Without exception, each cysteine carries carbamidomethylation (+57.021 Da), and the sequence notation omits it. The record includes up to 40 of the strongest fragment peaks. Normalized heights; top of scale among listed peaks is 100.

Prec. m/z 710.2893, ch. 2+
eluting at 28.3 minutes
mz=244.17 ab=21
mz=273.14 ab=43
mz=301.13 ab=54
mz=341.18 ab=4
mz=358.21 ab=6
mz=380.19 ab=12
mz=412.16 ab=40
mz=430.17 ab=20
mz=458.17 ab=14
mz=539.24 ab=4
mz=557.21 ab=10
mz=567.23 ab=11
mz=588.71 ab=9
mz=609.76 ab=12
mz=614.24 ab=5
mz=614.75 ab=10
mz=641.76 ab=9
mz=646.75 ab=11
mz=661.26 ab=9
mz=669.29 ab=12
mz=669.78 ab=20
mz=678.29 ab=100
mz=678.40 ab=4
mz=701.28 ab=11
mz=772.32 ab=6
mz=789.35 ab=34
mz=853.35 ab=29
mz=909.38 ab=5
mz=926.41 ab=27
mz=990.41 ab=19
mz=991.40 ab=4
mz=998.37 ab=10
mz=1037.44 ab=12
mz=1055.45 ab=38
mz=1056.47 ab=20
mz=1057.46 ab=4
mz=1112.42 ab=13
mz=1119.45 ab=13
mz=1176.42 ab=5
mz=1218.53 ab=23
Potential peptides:
1. HYEHPNM(ox)DNPK with a sodium ion in place of a proton (+21.982 Da); the site is not settled (prob. 0.90)
From protein: 2-oxoadipate dioxygenase/decarboxylase (B9G79_07120, A0A1Z3N7B6) | Taxon: Bdellovibrio bacteriovorus
Annotated peaks: p-CH4SO++ (678.29), b2 (301.13), a2 (273.14), b3-H2O (412.16), y9-CH4SO (1055.45), y7-CH4SO (789.35), y7 (853.35), y8-CH4SO (926.41), y2 (244.17), b3 (430.17), y8 (990.41), y9 (1119.45), b9-CH4SO (1112.42), y10-CH4SO++ (609.76), b4 (567.23), p-H2O++ (701.28), b8-CH4SO (998.37), y10++ (641.76), b9++ (588.71), y3 (358.21), b9 (1176.42), a4 (539.24), y3-NH3 (341.18)

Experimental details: Sample conditions: organism: Bdellovibrio bacteriovorus; material: cells; extract: whole cell extract; method: Q Exactive, HCD, 120 min gradient. The digest was prepared with trypsin. MS/MS fragmentation: HCD.